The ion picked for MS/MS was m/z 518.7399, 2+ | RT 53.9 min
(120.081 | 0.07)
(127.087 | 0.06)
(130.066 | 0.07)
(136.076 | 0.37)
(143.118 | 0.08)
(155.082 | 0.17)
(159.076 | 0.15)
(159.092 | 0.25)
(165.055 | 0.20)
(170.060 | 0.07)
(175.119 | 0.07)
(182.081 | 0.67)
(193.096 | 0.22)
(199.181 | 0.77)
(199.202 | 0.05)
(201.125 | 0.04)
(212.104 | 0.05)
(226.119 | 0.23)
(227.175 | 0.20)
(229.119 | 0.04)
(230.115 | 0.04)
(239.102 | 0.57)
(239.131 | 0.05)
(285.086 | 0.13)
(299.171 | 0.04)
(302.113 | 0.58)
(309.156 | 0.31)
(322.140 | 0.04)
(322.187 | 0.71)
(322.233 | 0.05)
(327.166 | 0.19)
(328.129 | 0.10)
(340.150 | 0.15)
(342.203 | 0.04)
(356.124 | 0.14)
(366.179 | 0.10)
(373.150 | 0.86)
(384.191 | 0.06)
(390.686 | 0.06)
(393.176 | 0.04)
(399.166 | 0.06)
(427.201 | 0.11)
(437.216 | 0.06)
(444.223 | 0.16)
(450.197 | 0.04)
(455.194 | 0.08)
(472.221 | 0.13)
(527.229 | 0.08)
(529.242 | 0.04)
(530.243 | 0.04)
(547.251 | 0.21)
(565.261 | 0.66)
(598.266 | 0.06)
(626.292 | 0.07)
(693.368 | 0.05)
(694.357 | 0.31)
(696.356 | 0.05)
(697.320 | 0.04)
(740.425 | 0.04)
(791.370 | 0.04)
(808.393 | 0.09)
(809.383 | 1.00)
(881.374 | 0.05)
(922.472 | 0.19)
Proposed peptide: WDAVPGATGY, confident, 99%
Mods: none | Calculated monoisotopic mass: 1035.4662 Da | Error: -0.9 ppm | Share of listed intensity explained: 46% | Bonds covered: 7 of 9 | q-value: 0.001 | Protein's organism: Rattus norvegicus | Measured neutral mass: 1035.465 Da | Cleavage: one end was not made by the enzyme | Residues the ladder does not order: W1-D2, P5-G6
Annotation: immonium Y 136.076, immonium W 159.092, y1 182.081, GAT-H2O internal 212.104, PGA internal 226.119, GAT internal 230.115, y2 239.102, b2 302.113, y3-H2O 322.140, PGAT internal 327.166, y3 340.150, b3 373.150, PGATG internal 384.191, y4-H2O 393.176, a4 444.223, y5-H2O 450.197, b4 472.221, y6-H2O 547.251, y6 565.261, b6 626.292

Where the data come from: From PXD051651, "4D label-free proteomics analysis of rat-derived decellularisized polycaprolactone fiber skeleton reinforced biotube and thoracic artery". Species sampled: Rattus norvegicus. Sample details: material: decellularized polycaprolactone fiber reinforced biotube. Digest: trypsin. Acquisition details: instrument Orbitrap Fusion, fragmentation HCD.